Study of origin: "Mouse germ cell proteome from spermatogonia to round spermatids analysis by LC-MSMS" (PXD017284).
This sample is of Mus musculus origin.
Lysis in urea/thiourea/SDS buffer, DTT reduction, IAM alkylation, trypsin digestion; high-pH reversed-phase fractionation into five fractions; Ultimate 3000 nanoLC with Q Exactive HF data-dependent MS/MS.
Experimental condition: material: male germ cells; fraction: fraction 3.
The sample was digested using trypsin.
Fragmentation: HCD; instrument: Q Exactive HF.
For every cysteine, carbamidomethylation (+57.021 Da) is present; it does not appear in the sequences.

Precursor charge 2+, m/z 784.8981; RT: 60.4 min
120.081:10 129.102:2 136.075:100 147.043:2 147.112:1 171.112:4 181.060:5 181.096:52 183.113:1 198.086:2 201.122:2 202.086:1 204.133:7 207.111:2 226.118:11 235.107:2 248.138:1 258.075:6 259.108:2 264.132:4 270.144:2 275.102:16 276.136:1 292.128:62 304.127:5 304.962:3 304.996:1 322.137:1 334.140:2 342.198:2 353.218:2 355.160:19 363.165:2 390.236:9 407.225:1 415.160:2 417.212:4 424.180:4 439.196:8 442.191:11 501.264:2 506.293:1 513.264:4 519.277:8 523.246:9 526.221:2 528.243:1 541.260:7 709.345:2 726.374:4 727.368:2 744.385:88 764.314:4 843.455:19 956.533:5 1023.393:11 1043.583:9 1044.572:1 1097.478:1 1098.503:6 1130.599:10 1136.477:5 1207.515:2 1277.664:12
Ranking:
1. YQFSSIVPQESVGK (prob. 0.99)
PTMs: none; Formula: C71H109N17O23; Error: -4.2 ppm; Share of listed intensity explained: 74%; Bond coverage: 10 of 13; Taxon: Mus musculus; Order taken from the database: Y1-Q2, P8-Q9, S11-V12
Ion assignments:
ion	m/z
Imm-F	120.081
y1-H2O	129.102
Imm-Y	136.075
y1	147.112
internal SI-H2O	183.113
internal SI	201.122
y2	204.133
internal FS-CO	207.111
internal PQ	226.118
internal FS	235.107
internal QF-CO	248.138
a2	264.132
b2-NH3	275.102
internal QF	276.136
b2	292.128
internal FSS-H2O	304.127
internal FSS	322.137
internal PQE	355.160
internal QFS	363.165
y4	390.236
b3	439.196
internal PQES	442.191
y5-H2O	501.264
y5	519.277
b4	526.221
internal PQESV	541.260
y7-H2O	726.374
y7	744.385
y8	843.455
y9	956.533
y11	1130.599
y12	1277.664